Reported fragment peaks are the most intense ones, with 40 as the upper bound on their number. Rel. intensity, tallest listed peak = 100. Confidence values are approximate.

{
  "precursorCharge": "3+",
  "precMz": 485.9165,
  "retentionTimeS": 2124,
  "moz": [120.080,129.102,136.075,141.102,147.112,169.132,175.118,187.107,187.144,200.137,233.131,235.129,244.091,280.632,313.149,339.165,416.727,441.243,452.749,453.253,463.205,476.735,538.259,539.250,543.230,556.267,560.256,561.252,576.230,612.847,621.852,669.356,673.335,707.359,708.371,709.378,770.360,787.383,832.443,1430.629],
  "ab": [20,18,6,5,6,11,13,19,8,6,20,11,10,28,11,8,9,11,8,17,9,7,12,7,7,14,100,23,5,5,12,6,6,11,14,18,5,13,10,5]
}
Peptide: ENLQAINLPQC[Carbamidomethyl]R
Reliability: confident
Chemical formula: C60H102N20O20S; Precursor error: -1.6 ppm; Intensity explained: 43%; Bonds covered: 7 of 11; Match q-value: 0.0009; Organism: Caenorhabditis elegans
Assigned peaks: [(175.118, "y1"), (244.091, "b2"), (280.632, "y4(2+)"), (339.165, "b3-H2O"), (463.205, "y3"), (538.259, "b5-H2O"), (543.230, "y4-NH3"), (556.267, "b5"), (560.256, "y4"), (669.356, "b6"), (673.335, "y5"), (770.360, "y6-NH3"), (787.383, "y6")]

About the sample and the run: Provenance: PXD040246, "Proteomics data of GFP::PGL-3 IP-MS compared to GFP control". The sample analysed here came from Caenorhabditis elegans. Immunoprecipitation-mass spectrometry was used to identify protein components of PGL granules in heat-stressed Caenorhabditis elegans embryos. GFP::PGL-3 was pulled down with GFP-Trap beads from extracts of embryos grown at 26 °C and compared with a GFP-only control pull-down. Conditions of this sample: material: embryos; treatment: heat stress (26 °C); extract: GFP-Trap immunoprecipitation. Digestion was done with trypsin. MS instrument: Orbitrap Exploris 480 | fragmentation: HCD.